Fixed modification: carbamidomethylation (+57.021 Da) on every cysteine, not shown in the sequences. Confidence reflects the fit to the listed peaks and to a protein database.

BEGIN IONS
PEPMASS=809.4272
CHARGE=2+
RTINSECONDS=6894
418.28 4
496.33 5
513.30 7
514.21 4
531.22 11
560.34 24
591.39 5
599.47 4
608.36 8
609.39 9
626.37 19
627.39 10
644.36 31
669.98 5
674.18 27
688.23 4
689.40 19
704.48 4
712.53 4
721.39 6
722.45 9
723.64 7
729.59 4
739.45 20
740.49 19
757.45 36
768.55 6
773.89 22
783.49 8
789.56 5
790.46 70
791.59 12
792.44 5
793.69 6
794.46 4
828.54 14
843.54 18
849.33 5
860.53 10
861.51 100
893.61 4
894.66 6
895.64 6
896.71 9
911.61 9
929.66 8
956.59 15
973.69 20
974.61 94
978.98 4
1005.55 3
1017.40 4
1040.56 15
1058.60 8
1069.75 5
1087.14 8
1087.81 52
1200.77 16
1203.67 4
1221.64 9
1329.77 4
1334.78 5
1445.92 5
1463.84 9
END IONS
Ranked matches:
* SSNELLLATEYLEK(+8) (prob. 0.99)
PTMs: a heavy SILAC label on K14
Precursor mass error: +0.6 ppm
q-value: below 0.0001
Source protein: Transcription termination/antitermination protein NusA (nusA, A0A0H3K8E2)
Position in protein: 2-15
Organism: Staphylococcus aureus
Measured neutral mass: 1616.840 Da
Order not shown by the fragments: none
Explained peaks:
| m/z | ion |
|---|---|
| 418.28 | b4 |
| 513.30 | b5-18 |
| 531.22 | b5 |
| 560.34 | y4 |
| 626.37 | b6-18 |
| 644.36 | b6 |
| 689.40 | y5 |
| 722.45 | y12^2 |
| 739.45 | b7-18 |
| 757.45 | b7 |
| 790.46 | y6 |
| 791.59 | y6 13C |
| 828.54 | b8 |
| 843.54 | y7-18 |
| 861.51 | y7 |
| 911.61 | b9-18 |
| 929.66 | b9 |
| 956.59 | y8-18 |
| 974.61 | y8 |
| 1040.56 | b10-18 |
| 1058.60 | b10 |
| 1069.75 | y9-18 |
| 1087.81 | y9 |
| 1200.77 | y10 |
| 1203.67 | b11-18 |
| 1221.64 | b11 |
| 1329.77 | y11 |
| 1334.78 | b12 |
| 1463.84 | b13 |

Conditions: Biological source: Staphylococcus aureus subsp. aureus str. Newman. The proteins had been digested by trypsin. The spectra were recorded with CID fragmentation. Fragment masses are of low resolution, good to about 0.5 m/z.